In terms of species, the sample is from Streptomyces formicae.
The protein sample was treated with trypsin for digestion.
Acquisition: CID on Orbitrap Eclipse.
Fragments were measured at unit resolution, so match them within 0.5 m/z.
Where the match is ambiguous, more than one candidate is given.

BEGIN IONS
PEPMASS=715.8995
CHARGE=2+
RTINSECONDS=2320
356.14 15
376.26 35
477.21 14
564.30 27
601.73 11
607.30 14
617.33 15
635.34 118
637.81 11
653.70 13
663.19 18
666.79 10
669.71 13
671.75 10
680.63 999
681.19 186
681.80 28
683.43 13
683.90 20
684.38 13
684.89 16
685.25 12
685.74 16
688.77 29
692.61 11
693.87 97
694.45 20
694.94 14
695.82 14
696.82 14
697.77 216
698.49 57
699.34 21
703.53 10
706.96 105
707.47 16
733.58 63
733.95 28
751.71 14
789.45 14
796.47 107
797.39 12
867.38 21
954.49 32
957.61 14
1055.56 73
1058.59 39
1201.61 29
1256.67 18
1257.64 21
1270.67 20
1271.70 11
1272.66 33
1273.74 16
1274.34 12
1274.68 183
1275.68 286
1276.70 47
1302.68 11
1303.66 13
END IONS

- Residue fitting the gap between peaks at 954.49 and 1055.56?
  The gap comes to 101.07. The residue that fits is threonine (T), residue mass 101.05.

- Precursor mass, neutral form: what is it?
  In daltons, 1429.784, from (m/z − 1.00728) × 2.

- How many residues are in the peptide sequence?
  The peptide is 12 residues long.

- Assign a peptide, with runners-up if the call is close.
  - (tmtpro)-ATSAPGPATPTR [99%]

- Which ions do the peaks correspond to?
  635.34: b4 | 796.47: y8 | 706.96: parent-18^2+ | 1055.56: y11 | 1058.59: b9 | 376.26: b1 | 954.49: y10 | 564.30: b3 | 867.38: y9 | 797.39: y8 isotope

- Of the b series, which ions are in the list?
  b1, b3, b4 and b9.

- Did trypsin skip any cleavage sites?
  None present.

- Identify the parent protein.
  O-methyltransferase (KY5_7330, A0A291QLA8), residues 3 to 14.